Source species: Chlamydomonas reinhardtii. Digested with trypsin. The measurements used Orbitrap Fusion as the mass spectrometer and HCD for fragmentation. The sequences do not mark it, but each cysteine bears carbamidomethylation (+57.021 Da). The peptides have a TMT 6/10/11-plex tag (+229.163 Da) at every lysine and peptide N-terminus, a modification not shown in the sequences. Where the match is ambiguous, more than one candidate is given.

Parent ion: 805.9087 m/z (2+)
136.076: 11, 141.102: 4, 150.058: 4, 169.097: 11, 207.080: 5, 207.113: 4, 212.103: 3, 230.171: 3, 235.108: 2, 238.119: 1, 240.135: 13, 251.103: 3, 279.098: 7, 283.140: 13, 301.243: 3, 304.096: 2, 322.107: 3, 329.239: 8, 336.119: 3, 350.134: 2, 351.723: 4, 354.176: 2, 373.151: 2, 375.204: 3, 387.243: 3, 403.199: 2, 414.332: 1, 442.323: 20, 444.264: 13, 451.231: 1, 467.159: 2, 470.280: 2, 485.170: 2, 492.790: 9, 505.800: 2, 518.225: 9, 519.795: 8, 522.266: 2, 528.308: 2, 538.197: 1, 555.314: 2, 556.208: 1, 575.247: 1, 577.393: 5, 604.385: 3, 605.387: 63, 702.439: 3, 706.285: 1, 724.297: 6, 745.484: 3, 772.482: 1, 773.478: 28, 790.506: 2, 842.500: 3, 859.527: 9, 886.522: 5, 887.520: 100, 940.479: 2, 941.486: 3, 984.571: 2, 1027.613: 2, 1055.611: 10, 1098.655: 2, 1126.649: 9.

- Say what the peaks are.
  887.520  b6
605.387  b3
773.478  b5
442.323  b2
240.135  int PAA
283.140  int PAN
169.097  int PA
136.076  immonium Y
1055.611  b8
859.527  a6
518.225  int PAAYD
1126.649  b9
329.239  b1
279.098  int YD
724.297  y7
577.393  a3
207.080  y2
141.102  int PA-28
150.058  y1
207.113  int AY-28
336.119  int YDG
322.107  y3
745.484  a5
230.171  whole tag
301.243  a1
251.103  int YD-28
702.439  b4
212.103  int NP
485.170  y4
467.159  y4-18
350.134  int AYD
403.199  int PAAY
1027.613  a8
235.108  int AY
984.571  b7
304.096  y3-18
1098.655  a9
522.266  int PANPAA
354.176  int ANPA
706.285  y7-18
414.332  a2
556.208  y5
538.197  y5-18
575.247  int PAAYDG
451.231  int PANPA

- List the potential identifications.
  #1 VLYPANPAAYDGM (99%)

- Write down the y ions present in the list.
  y1, y2, y3, y4, y5 and y7.

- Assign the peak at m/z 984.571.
  That peak, m/z 984.571, is b7: the first 7 residues (VLYPANP), charge 1+.